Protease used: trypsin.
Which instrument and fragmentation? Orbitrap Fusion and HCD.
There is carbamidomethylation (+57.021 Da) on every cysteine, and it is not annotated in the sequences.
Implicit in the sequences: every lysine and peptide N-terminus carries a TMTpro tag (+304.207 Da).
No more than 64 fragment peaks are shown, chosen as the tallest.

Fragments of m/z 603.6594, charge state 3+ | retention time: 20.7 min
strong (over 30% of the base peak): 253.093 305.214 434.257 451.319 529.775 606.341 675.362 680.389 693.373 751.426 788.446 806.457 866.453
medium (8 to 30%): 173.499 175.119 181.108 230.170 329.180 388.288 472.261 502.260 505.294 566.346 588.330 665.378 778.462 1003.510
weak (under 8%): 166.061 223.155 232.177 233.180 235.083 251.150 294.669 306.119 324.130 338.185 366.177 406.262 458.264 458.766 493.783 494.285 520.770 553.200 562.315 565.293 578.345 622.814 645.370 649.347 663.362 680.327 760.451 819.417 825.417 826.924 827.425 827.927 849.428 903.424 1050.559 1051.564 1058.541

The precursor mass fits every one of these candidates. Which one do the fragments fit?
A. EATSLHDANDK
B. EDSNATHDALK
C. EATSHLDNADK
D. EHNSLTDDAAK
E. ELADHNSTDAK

A, sequence EATSLHDANDK.

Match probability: 99%
Assignments: 693.373 (b4), 806.457 (b5), 253.093 (int. HD), 451.319 (y1), 529.775 (b7²⁺), 675.362 (b4-H2O), 751.426 (y4), 866.453 (y5), 305.214 (tag ion), 606.341 (b3), 788.446 (b5-H2O), 434.257 (b1), 680.389 (y3), 566.346 (y2), 778.462 (a5), 505.294 (b2), 472.261 (b6²⁺), 502.260 (y6²⁺), 665.378 (a4), 588.330 (b3-H2O), 1003.510 (y6), 338.185 (int. SLH), 663.362 (y3-NH3), 324.130 (int. HDA), 366.177 (int. LHD), 565.293 (b8²⁺), 251.150 (int. LH), 406.262 (a1), 520.770 (b7-H2O²⁺), 849.428 (y5-NH3), 1058.541 (b7), 223.155 (int. LH-CO), 578.345 (a3)